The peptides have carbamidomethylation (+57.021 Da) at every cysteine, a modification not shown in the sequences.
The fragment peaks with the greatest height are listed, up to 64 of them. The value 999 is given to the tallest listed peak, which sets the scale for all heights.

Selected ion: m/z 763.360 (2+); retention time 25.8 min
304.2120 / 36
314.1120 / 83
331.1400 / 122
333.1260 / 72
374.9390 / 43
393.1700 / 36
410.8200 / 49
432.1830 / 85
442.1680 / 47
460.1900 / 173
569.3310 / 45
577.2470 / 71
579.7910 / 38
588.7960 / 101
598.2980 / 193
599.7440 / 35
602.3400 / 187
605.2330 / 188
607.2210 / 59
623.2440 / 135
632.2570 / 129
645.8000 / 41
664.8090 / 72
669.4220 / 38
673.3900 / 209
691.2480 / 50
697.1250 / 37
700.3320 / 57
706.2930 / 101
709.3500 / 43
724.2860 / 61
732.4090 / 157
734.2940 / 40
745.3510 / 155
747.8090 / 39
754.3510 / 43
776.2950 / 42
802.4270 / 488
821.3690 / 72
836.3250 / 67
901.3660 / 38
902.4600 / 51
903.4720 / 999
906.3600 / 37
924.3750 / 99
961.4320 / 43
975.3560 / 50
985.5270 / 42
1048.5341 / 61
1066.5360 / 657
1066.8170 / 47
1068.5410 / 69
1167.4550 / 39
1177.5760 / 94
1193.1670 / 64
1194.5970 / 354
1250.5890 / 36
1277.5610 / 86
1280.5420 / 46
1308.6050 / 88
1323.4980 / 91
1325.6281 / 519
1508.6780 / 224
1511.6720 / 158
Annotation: 602.3400 is y6 | 673.3900 is y7 | 802.4270 is y8 | 903.4720 is y9 | 1066.5360 is y10 | 1194.5970 is y11 | 1325.6281 is y12 | 460.1900 is b4 | 623.2440 is b5 | 724.2860 is b6 | 924.3750 is b8 | 1280.5420 is b12 | 1048.5341 is y10-H2O | 1177.5760 is y11-NH3 | 588.7960 is y11-H2O++ | 1308.6050 is y12-NH3 | 314.1120 is b3-H2O | 442.1680 is b4-H2O | 605.2330 is b5-H2O | 706.2930 is b6-H2O | 836.3250 is b7-NH3 | 906.3600 is b8-H2O | 754.3510 is p-H2O++ | 331.1400 is internal AMQ
Likeliest peptide: EAMQYTEADLAGVK 0.99
Mods: none; Share of listed intensity explained: 64%; Bond coverage: 8 of 13; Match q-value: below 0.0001; Observed mass: 1524.705 Da; Order taken from the database: E1-A2, D9-G12, V13-K14

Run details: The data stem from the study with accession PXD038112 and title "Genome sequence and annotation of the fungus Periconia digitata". The sample analysed here came from Periconia digitata. Sample conditions: strain: Y3 (CNCM I-4278); material: mycelium. The digesting enzyme was trypsin. The data come from timsTOF Pro.